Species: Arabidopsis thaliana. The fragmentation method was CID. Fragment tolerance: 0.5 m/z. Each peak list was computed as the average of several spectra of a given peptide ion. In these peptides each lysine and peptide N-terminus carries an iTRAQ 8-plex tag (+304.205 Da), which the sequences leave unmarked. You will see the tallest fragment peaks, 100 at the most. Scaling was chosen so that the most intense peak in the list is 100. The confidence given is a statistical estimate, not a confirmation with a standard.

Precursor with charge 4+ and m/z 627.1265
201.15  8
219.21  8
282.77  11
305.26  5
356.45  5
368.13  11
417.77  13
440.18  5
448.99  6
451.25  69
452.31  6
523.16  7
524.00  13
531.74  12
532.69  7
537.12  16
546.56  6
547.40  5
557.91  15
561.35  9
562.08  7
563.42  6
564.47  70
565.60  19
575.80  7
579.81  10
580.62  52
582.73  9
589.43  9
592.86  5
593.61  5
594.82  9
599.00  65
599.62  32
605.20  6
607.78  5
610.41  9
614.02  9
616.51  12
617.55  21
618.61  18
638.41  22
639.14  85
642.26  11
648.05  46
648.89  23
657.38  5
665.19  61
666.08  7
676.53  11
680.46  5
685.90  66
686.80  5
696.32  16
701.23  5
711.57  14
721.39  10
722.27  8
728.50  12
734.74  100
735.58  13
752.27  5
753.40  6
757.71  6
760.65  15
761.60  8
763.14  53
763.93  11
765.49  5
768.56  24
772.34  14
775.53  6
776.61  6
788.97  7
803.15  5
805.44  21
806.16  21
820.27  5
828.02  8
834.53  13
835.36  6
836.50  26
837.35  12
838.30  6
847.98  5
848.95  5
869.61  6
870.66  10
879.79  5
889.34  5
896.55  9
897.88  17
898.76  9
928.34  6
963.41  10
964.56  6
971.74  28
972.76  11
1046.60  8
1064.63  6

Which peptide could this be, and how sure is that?
AFDPVETIKQGFIK
Estimated probability: 0.99

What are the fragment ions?
282.77 = y(2)^2, 451.25 = y(1), 452.31 = y(1) 13C, 524.00 = b(7)-H2O^2, 564.47 = y(2), 565.60 = y(2) 13C, 580.62 = b(8)-H2O^2, 589.43 = b(8)^2, 610.41 = a(3), 638.41 = b(3), 665.19 = y(6)^2, 711.57 = y(3), 721.39 = y(7)^2, 768.56 = y(4), 772.34 = y(8)^2, 805.44 = b(9)^2, 834.53 = b(5), 835.36 = b(5) 13C, 836.50 = y(9)^2, 869.61 = b(10)^2, 896.55 = y(5), 963.41 = b(6) or b(12)-NH3^2, 971.74 = b(12)^2, 1046.60 = b(7)-H2O, 1064.63 = b(7)

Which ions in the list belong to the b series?
b3, b5, b7, b8, b9, b10 and b12.

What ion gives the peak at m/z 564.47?
The identity of the m/z 564.47 peak is y(2): the last 2 residues (IK), charge 1+.

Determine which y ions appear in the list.
y1, y2, y3, y4, y5, y6, y7, y8 and y9.

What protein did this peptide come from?
Beta carbonic anhydrase 1, chloroplastic (BCA1, P27140), residues 125 to 138.